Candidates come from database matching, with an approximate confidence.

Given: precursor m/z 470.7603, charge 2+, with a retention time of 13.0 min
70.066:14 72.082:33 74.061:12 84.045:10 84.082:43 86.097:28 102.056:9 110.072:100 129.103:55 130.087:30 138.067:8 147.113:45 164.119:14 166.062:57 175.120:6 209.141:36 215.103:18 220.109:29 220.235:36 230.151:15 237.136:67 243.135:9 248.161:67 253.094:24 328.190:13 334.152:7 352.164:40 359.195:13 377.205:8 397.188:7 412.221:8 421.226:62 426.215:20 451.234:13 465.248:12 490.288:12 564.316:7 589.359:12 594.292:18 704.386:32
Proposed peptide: VHDVLETK
Estimated probability: 99%
Molecular formula: C41H69N11O14; Precursor mass error: +3.7 ppm; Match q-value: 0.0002; Species: Plasmodium falciparum; Neutral mass: 939.506 Da; Order not shown by the fragments: none
Peak labels:
m/z 72.082: immonium V
m/z 74.061: immonium T
m/z 84.045: immonium E-H2O
m/z 84.082: immonium K-NH3
m/z 86.097: immonium L/I
m/z 102.056: immonium E
m/z 110.072: immonium H
m/z 129.103: y1-H2O
m/z 130.087: y1-NH3
m/z 147.113: y1
m/z 209.141: a2
m/z 215.103: internal DV
m/z 230.151: y2-H2O
m/z 237.136: b2
m/z 243.135: internal LE
m/z 248.161: y2
m/z 253.094: internal HD
m/z 328.190: internal DVL
m/z 334.152: b3-H2O
m/z 352.164: b3
m/z 359.195: y3-H2O
m/z 377.205: y3
m/z 412.221: y7-H2O^2
m/z 421.226: y7^2
m/z 451.234: b4
m/z 465.248: internal HDVL
m/z 490.288: y4
m/z 564.316: b5
m/z 589.359: y5
m/z 704.386: y6

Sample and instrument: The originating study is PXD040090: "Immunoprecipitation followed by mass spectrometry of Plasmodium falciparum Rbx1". Species sampled: Plasmodium falciparum 3D7. Parasite lysates (NP-40) immunoprecipitated with Myc-Trap beads; eluates stacked on SDS-PAGE, in-gel trypsin digestion; LC-MS/MS on Q Exactive HF with HCD fragmentation. Sample conditions: treatment: Myc-Trap immunoprecipitation; extract: anti-Myc immunoprecipitate eluate. Proteins were cut into peptides with trypsin. These are HCD spectra acquired on Q Exactive HF.